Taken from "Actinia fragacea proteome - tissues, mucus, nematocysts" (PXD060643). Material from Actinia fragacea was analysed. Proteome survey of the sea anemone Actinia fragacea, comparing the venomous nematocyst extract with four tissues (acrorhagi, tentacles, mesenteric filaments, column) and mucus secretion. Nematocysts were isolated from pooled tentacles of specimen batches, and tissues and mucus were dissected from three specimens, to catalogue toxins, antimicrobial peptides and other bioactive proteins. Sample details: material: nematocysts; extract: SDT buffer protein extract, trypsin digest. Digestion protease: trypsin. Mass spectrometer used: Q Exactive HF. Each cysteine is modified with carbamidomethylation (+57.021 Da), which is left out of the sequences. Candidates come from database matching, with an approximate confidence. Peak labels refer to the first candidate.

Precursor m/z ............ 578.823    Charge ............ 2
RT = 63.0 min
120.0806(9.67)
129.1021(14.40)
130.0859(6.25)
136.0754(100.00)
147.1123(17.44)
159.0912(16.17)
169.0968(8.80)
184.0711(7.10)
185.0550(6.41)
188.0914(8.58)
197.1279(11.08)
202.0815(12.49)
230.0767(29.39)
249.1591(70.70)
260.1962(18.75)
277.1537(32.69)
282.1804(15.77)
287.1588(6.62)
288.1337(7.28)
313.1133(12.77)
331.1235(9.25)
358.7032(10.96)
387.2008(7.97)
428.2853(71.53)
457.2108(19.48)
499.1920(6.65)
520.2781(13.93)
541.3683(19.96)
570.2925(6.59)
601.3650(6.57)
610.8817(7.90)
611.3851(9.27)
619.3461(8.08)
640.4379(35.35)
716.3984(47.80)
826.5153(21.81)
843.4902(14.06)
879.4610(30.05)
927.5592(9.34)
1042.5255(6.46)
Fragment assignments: y1 (147.11), y2 (260.20), y4 (428.29), y5 (541.37), y6 (640.44), y7 (826.52), y8 (927.56), b2 (230.08), b3 (331.12), y1-H2O (129.10), y1-NH3 (130.09), b3-H2O (313.11), b4-H2O (499.19), a2 (202.08), int LPA (282.18), int TWV (387.20), immonium W (159.09)
Peptide candidates:
* NDTWVLPALK - confident
Molecular formula: C54H85N13O15
Bonds covered: 7 of 9
Observed mass: 1155.631 Da